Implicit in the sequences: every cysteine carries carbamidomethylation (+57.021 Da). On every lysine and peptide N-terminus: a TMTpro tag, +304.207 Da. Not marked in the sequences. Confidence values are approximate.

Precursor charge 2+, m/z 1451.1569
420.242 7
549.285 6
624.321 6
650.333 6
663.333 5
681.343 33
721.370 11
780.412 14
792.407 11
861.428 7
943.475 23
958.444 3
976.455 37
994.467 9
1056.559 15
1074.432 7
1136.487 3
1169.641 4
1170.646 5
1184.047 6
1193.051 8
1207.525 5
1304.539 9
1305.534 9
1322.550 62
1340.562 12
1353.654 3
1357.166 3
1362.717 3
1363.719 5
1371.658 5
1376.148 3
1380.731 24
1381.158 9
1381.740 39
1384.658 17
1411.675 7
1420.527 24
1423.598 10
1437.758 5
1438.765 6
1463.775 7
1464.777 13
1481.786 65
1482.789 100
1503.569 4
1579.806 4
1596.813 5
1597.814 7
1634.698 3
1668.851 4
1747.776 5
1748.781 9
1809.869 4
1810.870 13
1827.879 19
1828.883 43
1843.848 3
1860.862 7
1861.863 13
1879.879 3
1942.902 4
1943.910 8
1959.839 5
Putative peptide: DETAAS(+79.97)DCADTPNILYVGPHQSR (prob. 99%)
Chemical formula: C112[13C]7H187N32[15N]2O46PS
Theoretical neutral mass: 2900.2973 Da
Mass error: +0.7 ppm
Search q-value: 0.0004
Protein: Polyadenylate-binding protein (PF3D7_1224300, Q8I5H4)
Observed mass: 2900.299 Da
Order not fixed by the main ion series: C8-A9, P12-N13, P19-R23
Fragment ions:
b1 420.242
b2 549.285
y5 624.321
b3 650.333
y6-18 663.333
y6 681.343
b4 721.370
y7 780.412
b5 792.407
b6-98 861.428
y8 943.475
b7-98 976.455
y9 1056.559
b7 1074.432
b8-98 1136.487
y10 1169.641
y10 13C 1170.646
b9-98 1207.525
b10-98 1322.550
y12-18 1362.717
y12-17 1363.719
y12 1380.731
y12 13C 1381.740
b10 1420.527
b11-98 1423.598
y13-18 1463.775
y13 1481.786
y13 13C 1482.789
b11-18 1503.569
y14 1596.813
y14 13C 1597.814
b13-98 1634.698
b14-98 1747.776
b14-98 13C 1748.781
y16-18 1809.869
y16-17 1810.870
y16 1827.879
b15-98 1860.862
b15-98 13C 1861.863
y17 1942.902
y17 13C 1943.910

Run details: Source species: Plasmodium falciparum 3D7. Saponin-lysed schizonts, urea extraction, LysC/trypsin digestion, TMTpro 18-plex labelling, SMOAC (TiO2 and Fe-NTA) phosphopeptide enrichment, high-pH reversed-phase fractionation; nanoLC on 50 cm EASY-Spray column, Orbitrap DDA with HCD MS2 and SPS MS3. Proteins were proteolysed with trypsin. MS/MS on Orbitrap Eclipse, fragmentation by CID.